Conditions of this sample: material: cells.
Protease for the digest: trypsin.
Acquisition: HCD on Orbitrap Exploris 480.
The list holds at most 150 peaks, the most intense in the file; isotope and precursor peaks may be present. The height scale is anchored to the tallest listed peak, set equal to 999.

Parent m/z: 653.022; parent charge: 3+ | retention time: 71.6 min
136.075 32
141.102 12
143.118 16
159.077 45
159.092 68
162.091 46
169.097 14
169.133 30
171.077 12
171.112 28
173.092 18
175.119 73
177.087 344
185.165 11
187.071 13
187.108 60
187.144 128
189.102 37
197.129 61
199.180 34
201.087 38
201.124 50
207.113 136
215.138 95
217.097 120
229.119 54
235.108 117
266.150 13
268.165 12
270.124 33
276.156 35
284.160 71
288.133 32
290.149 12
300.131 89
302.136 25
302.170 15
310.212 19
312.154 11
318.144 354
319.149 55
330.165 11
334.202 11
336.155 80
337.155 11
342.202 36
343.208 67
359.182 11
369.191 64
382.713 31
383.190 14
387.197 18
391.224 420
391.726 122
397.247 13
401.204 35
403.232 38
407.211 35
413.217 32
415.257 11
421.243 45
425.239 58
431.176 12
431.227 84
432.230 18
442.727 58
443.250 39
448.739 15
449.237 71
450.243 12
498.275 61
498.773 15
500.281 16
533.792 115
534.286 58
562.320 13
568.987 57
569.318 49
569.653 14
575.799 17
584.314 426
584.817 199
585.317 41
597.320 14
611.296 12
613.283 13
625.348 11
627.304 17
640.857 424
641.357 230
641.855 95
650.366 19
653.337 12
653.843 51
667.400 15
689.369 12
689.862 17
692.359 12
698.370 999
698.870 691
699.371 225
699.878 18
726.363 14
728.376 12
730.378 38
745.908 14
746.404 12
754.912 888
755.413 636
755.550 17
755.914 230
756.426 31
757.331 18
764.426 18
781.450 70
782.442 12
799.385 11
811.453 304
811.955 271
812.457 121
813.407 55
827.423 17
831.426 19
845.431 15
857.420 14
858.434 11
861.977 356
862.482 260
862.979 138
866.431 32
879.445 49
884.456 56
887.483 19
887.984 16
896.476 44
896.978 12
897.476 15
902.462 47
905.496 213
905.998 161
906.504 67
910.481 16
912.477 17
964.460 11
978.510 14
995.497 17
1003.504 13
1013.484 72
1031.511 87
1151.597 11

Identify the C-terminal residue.
Arginine, i.e. R.

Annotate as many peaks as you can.
y1 175.119, y3 343.208, y6 667.400, y6^2 334.202, y7 781.450, y7^2 391.224, y8 896.476, y8^2 448.739, y9^2 498.275, y10^2 533.792, y11^2 584.314, y12^2 640.857, y13^2 698.370, y14^2 754.912, y15^2 811.453, y16^2 861.977, y17^2 905.496, b2 235.108, b3 336.155, b4 449.237, b5 562.320, y6-NH3 650.366, y7-NH3^2 382.713, y8-NH3 879.445, y9-NH3 978.510, y11-NH3^2 575.799, y13-H2O^2 689.369, y13-NH3^2 689.862, y14-H2O^2 745.908, b2-H2O 217.097, b3-H2O 318.144, b4-H2O 431.227, a2 207.113, a4 421.243, internal PA-CO 141.102, internal AV-CO 143.118, internal PA 169.097, internal AV 171.112, internal TA 173.092, internal TL-CO 187.144, internal TL-H2O 197.129, internal ID-CO 201.124, internal TL 215.138, internal ID 229.119, internal STL-H2O 284.160, internal STL 302.170, internal DIT-H2O 312.154, internal DIT 330.165, internal LID 342.202, internal DITA 401.204, internal STLI 415.257, internal TLID 443.250, b3-H2O 13C 319.149, b3 13C 337.155, y7^2 13C 391.726, b4-H2O 13C 432.230, b4 13C 450.243, y9^2 13C 498.773, y11^2 13C 584.817, y11^2 13C2 585.317, y12^2 13C 641.357, y12^2 13C2 641.855, y13^2 13C 698.870, y13^2 13C2 699.371, y13^2 13C3 699.878, y14-H2O^2 13C 746.404, y14^2 13C 755.413, y14^2 13C2 755.914, y15^2 13C 811.955, y15^2 13C2 812.457, y16^2 13C 862.482, y16^2 13C2 862.979, y8 13C 897.476, y17^2 13C 905.998, y17^2 13C2 906.504

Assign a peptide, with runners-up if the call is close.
{"FSTLIDITAVDNPARPAR": "99%"}
Probably mixed in: WTVLTETAEVSA, 2+, precursor 653.83. Ions: y2 177.087, y3 276.156, b2 288.133, b6 730.378, b7 831.426, b8 902.462